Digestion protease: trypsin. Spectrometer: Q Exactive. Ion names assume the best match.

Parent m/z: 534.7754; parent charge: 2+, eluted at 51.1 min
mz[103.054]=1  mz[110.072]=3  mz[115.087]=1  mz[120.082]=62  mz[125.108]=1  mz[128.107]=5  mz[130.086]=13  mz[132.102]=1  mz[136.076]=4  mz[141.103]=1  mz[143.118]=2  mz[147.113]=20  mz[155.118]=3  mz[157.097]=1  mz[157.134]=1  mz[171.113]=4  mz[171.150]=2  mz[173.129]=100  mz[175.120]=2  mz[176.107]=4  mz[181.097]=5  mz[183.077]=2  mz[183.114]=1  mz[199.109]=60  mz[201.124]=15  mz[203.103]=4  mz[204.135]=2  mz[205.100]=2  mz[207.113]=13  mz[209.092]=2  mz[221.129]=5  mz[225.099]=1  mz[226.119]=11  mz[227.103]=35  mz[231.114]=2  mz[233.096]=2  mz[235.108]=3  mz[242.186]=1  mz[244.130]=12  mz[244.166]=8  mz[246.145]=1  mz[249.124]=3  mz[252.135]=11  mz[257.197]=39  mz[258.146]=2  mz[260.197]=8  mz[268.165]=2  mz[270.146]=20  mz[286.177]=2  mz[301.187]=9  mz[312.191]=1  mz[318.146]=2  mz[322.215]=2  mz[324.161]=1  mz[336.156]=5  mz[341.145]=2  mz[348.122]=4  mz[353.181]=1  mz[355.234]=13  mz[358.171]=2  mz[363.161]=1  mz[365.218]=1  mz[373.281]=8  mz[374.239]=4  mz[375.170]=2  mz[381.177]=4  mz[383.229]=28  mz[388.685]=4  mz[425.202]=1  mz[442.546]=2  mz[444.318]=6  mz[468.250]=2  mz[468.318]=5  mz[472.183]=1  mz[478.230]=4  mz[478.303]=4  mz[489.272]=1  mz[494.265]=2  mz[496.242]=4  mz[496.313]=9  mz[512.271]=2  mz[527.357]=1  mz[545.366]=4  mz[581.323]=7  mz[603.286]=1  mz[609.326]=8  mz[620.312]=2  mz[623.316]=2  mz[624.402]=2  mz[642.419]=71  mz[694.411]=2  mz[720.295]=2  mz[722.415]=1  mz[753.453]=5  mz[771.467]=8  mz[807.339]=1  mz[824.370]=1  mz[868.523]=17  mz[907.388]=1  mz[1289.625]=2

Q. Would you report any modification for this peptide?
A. No reportable modification.

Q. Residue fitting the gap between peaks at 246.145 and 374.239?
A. The two peaks differ by 128.094; this matches lysine (K), residue mass 128.095.

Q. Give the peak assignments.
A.
| m/z | ion |
|---|---|
| 120.082 | imm(F) |
| 132.102 | y1 |
| 173.129 | a2 |
| 183.114 | b2-H2O |
| 201.124 | b2 |
| 246.145 | y2 |
| 318.146 | int. SFT-H2O |
| 336.156 | int. SFT |
| 348.122 | int. TMD |
| 358.171 | int. DKN |
| 374.239 | y3 |
| 375.170 | int. MDK |
| 478.230 | y8++ |
| 489.272 | y4 |
| 603.286 | y5-NH3 |
| 620.312 | y5 |

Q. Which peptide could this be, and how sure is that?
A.
1) LSFTMDKNL (0.99)
Likely also present: SLPEPTALLK/2 at m/z 534.82, with y1 147.113, y2 260.197, y3 373.281, y4 444.318, y5 545.366, y6 642.419, y7 771.467